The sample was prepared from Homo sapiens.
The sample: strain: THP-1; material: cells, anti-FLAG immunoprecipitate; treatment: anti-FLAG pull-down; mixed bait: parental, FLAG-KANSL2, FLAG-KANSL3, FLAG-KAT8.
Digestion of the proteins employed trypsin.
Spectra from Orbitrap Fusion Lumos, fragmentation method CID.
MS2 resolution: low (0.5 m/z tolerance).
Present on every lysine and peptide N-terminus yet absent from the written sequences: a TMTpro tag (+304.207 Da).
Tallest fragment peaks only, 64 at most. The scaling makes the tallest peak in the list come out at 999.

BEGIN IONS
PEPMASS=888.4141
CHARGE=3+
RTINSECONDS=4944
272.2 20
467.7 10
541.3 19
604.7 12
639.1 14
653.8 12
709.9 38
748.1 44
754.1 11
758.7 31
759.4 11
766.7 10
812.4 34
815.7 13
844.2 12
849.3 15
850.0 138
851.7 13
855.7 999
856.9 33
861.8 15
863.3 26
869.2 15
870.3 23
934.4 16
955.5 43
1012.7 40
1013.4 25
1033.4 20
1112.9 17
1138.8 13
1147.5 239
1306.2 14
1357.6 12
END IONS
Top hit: GSALDDAVNPLHENGDDSLS[+79.9663]PR
Match confidence: fairly confident, 85%
Close rivals: GSALDDAVNPLHENGDDS[+79.9663]LSPR (doubtful, 10%)
The fragments leave the site open.
Modifications: phosphorylation on S20
Elemental formula: C101[13C]7H173N30[15N]2O44P
Error: +0.3 ppm
Intensity explained: 79%
Bond coverage: 10 of 21
Observed mass: 2662.220 Da
Order taken from the database: G1-D6, P10-L11, N14-D16, S18-S20, P21-R22
Assigned peaks under the best match:
precursor-H3PO4³⁺ 855.7
b9 1147.5
b12²⁺ 748.1
b16²⁺ 955.5
b17²⁺ 1012.7
y13-H3PO4²⁺ 709.9
b13²⁺ 812.4
y13²⁺ 758.7
b6 863.3
y2 272.2
b8 1033.4
y5-H3PO4 541.3
b7 934.4
y5 639.1
b11 1357.6